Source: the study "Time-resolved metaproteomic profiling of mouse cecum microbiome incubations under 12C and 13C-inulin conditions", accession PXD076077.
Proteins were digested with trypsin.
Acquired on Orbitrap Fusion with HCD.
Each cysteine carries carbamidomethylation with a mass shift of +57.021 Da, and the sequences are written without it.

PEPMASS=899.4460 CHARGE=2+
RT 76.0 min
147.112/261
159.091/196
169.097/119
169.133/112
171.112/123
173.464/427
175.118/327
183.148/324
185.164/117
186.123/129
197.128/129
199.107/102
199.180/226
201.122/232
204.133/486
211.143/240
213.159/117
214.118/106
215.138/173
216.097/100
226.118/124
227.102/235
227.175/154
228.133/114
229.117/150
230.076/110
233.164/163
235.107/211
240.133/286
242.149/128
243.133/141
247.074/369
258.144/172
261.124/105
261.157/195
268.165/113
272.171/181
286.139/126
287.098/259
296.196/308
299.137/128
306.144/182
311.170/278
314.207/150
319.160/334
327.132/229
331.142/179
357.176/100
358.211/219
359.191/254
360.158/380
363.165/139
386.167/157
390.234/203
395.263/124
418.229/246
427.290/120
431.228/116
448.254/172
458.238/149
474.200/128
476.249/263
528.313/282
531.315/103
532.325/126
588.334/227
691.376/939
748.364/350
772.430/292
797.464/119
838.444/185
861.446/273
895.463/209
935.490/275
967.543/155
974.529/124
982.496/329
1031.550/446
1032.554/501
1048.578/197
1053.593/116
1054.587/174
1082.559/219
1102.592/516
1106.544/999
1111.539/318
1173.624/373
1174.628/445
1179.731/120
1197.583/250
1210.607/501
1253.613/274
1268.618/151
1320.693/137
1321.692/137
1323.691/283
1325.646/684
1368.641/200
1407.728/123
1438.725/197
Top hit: MDILGADFYGAVEQIR
Certainty: 90%
Next best: none in contention
Share of listed intensity explained: 14%; Observed mass: 1796.877 Da
Assigned peaks: 175.118 [y1]; 772.430 [y7]; 935.490 [y8]; 1082.559 [y9]; 1197.583 [y10]; 1268.618 [y11]; 1325.646 [y12]; 1438.725 [y13]; 247.074 [b2]; 360.158 [b3]